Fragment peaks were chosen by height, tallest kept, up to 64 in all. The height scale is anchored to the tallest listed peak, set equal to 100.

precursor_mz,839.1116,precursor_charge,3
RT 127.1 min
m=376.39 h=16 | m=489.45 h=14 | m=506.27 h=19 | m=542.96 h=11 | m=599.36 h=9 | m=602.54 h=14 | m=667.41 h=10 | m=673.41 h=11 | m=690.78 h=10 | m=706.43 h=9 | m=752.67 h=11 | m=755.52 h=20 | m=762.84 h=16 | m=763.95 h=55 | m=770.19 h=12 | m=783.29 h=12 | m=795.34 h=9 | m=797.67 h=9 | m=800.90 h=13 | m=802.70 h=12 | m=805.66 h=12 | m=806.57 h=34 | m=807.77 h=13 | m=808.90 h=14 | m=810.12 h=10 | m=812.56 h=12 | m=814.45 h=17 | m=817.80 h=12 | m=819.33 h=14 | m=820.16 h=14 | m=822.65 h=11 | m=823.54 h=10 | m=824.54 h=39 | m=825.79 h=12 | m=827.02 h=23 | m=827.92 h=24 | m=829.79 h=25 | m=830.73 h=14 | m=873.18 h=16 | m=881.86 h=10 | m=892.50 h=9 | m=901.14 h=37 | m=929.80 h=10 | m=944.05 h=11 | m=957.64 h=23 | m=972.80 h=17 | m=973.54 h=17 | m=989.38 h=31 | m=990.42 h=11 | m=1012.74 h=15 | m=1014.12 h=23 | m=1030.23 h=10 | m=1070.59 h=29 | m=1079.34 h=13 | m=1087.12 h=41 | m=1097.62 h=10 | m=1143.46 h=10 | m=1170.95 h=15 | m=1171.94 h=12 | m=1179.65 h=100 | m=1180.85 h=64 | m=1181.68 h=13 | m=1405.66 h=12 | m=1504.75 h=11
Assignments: -
Proposed peptide: not identified
Observed mass: 2514.313 Da

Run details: The sample material stems from Homo sapiens. Proteins were cut into peptides with trypsin. Tandem mass spectra were obtained on Orbitrap Fusion Lumos by means of CID fragmentation. Fragment tolerance: 0.5 m/z.